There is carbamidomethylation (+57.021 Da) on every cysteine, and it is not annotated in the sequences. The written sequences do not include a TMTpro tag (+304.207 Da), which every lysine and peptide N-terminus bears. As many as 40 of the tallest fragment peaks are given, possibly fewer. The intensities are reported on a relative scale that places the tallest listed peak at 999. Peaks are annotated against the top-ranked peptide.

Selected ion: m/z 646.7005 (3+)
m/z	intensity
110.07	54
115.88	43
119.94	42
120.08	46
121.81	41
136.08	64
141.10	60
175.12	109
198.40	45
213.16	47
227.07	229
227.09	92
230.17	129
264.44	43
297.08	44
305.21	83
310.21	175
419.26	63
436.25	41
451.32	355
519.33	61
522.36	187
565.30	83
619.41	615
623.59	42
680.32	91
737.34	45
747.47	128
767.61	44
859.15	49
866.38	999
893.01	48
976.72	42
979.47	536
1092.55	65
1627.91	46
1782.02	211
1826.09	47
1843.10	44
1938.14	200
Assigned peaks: int. LV at 213.16; intact tag at 305.21; y3++ at 310.21; b1 at 436.25; y1 at 451.32; y2 at 522.36; b2 at 565.30; y3 at 619.41; b3 at 680.32; b4 at 737.34; y5 at 747.47; b5 at 866.38; b6 at 979.47; b7 at 1092.55
Shortlist:
- MEDGEILVGAPAK | 0.99
PTMs: only the fixed ones | Molecular formula: C73[13C]14H146N16[15N]4O26S | Monoisotopic mass: 1937.0789 Da | Explained intensity: 64%

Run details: Peptides were produced with trypsin as the protease. The data come from Orbitrap Exploris 480. The peak lists were processed by MaxQuant, which moves fragments of known charge to their 1+ m/z.